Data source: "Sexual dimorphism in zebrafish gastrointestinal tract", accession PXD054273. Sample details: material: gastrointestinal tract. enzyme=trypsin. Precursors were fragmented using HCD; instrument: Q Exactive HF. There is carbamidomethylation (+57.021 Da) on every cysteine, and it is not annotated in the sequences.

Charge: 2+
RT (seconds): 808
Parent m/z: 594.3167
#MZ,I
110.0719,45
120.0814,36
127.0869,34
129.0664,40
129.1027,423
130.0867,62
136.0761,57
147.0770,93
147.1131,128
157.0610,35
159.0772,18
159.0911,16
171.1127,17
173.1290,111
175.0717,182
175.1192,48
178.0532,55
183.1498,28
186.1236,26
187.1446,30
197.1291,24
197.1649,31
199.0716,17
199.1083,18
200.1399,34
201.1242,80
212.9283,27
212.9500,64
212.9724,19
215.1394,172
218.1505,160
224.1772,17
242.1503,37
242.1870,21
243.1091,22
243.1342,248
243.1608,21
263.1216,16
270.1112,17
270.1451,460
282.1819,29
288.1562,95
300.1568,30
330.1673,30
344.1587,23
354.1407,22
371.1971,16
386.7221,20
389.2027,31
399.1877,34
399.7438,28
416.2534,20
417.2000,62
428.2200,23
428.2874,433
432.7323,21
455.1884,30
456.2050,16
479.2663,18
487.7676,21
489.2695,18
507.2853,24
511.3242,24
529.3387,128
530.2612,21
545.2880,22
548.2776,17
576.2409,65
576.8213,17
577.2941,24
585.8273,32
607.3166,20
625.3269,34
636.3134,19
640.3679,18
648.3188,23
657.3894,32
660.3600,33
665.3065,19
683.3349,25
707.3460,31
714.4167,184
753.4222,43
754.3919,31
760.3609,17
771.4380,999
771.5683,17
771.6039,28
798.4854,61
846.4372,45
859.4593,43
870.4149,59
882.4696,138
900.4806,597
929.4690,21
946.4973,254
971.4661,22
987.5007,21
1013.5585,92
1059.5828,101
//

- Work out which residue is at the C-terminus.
  The residue is lysine (K).

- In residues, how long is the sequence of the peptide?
  It has 12 residues.

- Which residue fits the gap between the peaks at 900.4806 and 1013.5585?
  The residue matching the gap of 113.0779 is leucine or isoleucine (L/I), residue mass 113.0841.

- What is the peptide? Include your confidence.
  SSLEGGQTPIAK (99%)

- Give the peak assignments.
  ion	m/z
y1-H2O	129.1027
y1-NH3	130.0867
a2	147.0770
y1	147.1131
b2-H2O	157.0610
int TP-CO	171.1127
b2	175.0717
int TP	199.1083
y2-H2O	200.1399
y2-NH3	201.1242
int LE-CO	215.1394
y2	218.1505
int GGQ	243.1091
int LE	243.1342
b3-H2O	270.1451
int PIA	282.1819
b3	288.1562
int LEG	300.1568
int SLE	330.1673
int GGQT	344.1587
a4	389.2027
b4-H2O	399.1877
b4	417.2000
y4	428.2874
b5-H2O	456.2050
y10(2+)	507.2853
y5-H2O	511.3242
y5	529.3387
y6-NH3	640.3679
y6	657.3894
y7	714.4167
y8-H2O	753.4222
y8	771.4380
y9-H2O	882.4696
y9	900.4806
y10	1013.5585